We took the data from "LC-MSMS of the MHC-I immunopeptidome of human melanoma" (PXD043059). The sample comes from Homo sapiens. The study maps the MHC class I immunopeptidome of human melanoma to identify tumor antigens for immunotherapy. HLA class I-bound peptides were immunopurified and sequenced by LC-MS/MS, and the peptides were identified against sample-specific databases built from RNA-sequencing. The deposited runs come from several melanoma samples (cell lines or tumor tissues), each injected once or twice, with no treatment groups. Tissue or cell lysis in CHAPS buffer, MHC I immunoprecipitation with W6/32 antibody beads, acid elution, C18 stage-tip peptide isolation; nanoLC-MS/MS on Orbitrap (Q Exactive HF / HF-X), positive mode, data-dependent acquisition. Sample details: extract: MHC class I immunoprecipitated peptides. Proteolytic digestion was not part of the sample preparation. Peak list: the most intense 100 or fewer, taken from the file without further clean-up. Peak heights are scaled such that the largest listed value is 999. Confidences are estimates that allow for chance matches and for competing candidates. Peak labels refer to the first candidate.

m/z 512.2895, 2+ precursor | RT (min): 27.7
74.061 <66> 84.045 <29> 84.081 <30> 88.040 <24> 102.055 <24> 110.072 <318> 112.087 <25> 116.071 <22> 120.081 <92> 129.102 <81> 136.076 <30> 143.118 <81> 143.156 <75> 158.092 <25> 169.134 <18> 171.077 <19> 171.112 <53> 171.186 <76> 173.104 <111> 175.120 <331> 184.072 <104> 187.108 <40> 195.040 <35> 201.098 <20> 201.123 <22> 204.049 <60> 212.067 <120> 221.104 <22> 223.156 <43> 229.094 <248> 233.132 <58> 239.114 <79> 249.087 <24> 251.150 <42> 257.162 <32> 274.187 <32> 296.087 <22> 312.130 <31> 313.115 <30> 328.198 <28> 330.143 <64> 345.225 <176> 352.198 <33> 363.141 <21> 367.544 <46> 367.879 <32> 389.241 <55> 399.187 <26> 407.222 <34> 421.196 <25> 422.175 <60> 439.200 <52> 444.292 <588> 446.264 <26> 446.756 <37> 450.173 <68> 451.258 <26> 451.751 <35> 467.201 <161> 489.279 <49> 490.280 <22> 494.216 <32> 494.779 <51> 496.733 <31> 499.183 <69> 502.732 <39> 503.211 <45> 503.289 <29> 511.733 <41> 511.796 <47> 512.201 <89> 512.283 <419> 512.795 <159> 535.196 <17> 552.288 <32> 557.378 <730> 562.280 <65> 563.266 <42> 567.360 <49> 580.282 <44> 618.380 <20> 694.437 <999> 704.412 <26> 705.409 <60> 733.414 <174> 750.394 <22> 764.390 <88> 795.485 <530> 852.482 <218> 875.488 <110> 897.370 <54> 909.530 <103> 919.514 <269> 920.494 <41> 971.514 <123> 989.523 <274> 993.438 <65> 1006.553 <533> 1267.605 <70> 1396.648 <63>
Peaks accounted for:
- 694.437: y6
- 557.378: y5
- 444.292: y4
- 795.485: y7
- 175.120: y1
- 110.072: H immonium
- 229.094: b2
- 345.225: y3
- 467.201: b4
- 212.067: b2-NH3
- 909.530: y8
- 143.118: VA-CO internal
- 239.114: TH internal
- 450.173: b4-NH3
- 74.061: T immonium
- 562.280: b5-H2O
- 330.143: b3
- 389.241: y7-H2O++
- 171.112: VA internal
- 580.282: b5
- 223.156: HI-CO internal
- 563.266: b5-NH3
- 251.150: HI internal
- 446.756: y8-NH3++
- 352.198: THI internal
- 257.162: y2-NH3
- 552.288: a5
- 274.187: y2
- 312.130: b3-H2O
- 313.115: b3-NH3
- 503.289: precursor-H2O++
- 328.198: y3-NH3
- 446.264: y8-H2O++
- 112.087: R-NH3 immonium
- 158.092: y1-NH3
- 221.104: TH-H2O internal
- 750.394: b7
- 201.098: a2
Proposed peptide: NNTHIVAVR
Confidence: high, 99%
Also possible: n/a
Mods: none
Formula: C43H74N16O13
Theoretical neutral mass: 1022.5621 Da
Mass error: +2.3 ppm
Explained intensity: 54%
Bond coverage: 8 of 8
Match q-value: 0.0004
Source protein: RING-type E3 ubiquitin-protein ligase PPIL2 (PPIL2, Q13356)
Residues: 112-120
Observed mass: 1022.564 Da
Order taken from the database: none